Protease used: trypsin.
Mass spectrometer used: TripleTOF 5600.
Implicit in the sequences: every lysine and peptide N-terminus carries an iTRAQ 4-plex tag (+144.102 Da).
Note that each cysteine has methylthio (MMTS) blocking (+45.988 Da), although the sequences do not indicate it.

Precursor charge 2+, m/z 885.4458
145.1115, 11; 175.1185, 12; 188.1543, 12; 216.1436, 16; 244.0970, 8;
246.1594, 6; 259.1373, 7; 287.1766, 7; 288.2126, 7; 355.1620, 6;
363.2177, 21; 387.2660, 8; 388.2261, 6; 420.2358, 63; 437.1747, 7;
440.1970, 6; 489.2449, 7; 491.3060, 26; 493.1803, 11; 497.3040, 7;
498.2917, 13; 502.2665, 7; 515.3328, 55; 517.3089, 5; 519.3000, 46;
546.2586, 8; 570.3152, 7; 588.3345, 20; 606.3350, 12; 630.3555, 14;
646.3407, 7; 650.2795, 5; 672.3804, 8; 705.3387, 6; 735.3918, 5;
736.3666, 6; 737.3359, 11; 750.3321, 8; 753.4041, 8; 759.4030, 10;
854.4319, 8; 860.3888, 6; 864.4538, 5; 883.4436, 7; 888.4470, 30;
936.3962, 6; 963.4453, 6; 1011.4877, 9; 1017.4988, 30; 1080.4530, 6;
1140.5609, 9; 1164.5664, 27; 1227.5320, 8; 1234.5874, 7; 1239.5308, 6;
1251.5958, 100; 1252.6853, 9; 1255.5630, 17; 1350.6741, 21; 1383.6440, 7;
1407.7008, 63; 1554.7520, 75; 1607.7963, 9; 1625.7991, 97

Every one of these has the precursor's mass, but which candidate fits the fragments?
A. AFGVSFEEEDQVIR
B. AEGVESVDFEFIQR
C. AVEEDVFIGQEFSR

A, AFGVSFEEEDQVIR. Matched ions (b and y): 21 for A, 4 for B and 3 for C.

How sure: 99%
Identified fragments: 145.1115 -> whole tag, 175.1185 -> y1, 188.1543 -> a1, 216.1436 -> b1, 363.2177 -> b2, 387.2660 -> y3, 420.2358 -> b3, 515.3328 -> y4, 519.3000 -> b4, 588.3345 -> b5-18, 606.3350 -> b5, 630.3555 -> y5, 735.3918 -> b6-18, 753.4041 -> b6, 759.4030 -> y6, 864.4538 -> b7-18, 888.4470 -> y7, 1011.4877 -> b8, 1017.4988 -> y8, 1164.5664 -> y9, 1251.5958 -> y10, 1255.5630 -> b10, 1350.6741 -> y11, 1383.6440 -> b11, 1407.7008 -> y12, 1554.7520 -> y13